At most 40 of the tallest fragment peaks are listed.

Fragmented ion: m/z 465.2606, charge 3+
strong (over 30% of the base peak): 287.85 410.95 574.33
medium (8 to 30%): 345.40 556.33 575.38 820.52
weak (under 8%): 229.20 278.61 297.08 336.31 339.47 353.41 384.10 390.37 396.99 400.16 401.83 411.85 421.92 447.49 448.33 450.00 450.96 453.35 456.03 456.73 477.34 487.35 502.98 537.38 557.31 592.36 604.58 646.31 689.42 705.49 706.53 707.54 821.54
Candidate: IIHIDIDPSSVGK
Probability: 0.90
Mods: none
Calculated mass: 1392.7613 Da
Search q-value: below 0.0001
Precursor neutral mass: 1392.760 Da
Residues the ladder does not order: I1-D5, P8-S9, S10-K13
Peak identities: 287.85 = y6(2+), 345.40 = y7(2+), 353.41 = b6(2+), 390.37 = y4, 410.95 = b7(2+), 502.98 = b9(2+), 556.33 = y6-H2O, 557.31 = y6-H2O+i, 574.33 = y6, 575.38 = y6+i, 592.36 = b5, 689.42 = y7, 705.49 = b6, 706.53 = b6+i, 820.52 = b7, 821.54 = b7+i

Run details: Organisms in this study: Bathymodiolus thermophilus and Bathymodiolus azoricus. Protein digestion was performed with trypsin. The fragment scans are low resolution (about ±0.5 m/z).